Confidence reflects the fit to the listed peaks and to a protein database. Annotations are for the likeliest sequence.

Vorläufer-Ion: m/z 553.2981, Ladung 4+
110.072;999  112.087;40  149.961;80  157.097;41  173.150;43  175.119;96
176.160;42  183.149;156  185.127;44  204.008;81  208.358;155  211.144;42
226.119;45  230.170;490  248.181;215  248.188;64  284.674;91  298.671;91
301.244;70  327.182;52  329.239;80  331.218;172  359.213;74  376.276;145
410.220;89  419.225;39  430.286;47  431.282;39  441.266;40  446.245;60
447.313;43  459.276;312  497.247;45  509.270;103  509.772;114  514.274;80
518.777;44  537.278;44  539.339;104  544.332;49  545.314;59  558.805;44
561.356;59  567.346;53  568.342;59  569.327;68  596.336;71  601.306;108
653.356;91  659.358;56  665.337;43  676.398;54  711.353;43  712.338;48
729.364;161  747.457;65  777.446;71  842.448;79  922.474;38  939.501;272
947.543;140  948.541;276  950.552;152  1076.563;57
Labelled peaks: 175.119 = y1 +R | 514.274 = y4 +PQN | 601.306 = y5 +S | 729.364 = y6 +Q | 842.448 = y7 +I | 939.501 = y8 +P | 1076.563 = y9 +H | 331.218 = b1 +(tmt)-T | 459.276 = b2 +Q | 596.336 = b3 +H | 298.671 = b3^2+ | 653.356 = b4 +G | 327.182 = b4^2+ | 419.225 = b6^2+ +PS | 497.247 = y4-NH3 | 711.353 = y6-H2O | 712.338 = y6-NH3 | 922.474 = y8-NH3 | 441.266 = b2-H2O | 410.220 = b6-H2O^2+ | 509.270 = b8-H2O^2+ | 558.805 = b9-H2O^2+ | 431.282 = a2 | 568.342 = a3 | 183.149 = PI-CO internal | 211.144 = PI internal | 226.119 = PQ internal | 110.072 = H immonium | 112.087 = R-NH3 immonium | 230.170 = intact tag | 509.772 = b8-H2O^2+ isotope
Candidates, best first:
- (tmt)-TQHGPSPTVHPIQSPQNR	high
Modifications: a TMT 6/10/11-plex tag on the N-terminus | Molecular formula: C92[13C]4H153N30[15N]O29 | Calculated mass: 2209.1555 Da | Precursor error: +3.5 ppm | Intensity explained: 60% | Bond coverage: 12 of 17 | Source protein: Cytosolic arginine sensor for mTORC1 subunit 1 (CASTOR1, Q8WTX7)

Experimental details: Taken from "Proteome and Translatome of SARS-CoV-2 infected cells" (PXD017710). Organism: Homo sapiens. Recorded for this sample: run type: fraction series; material: cells; fraction: 8. Digestion protease: trypsin. Precursors were fragmented using HCD; instrument: Q Exactive HF.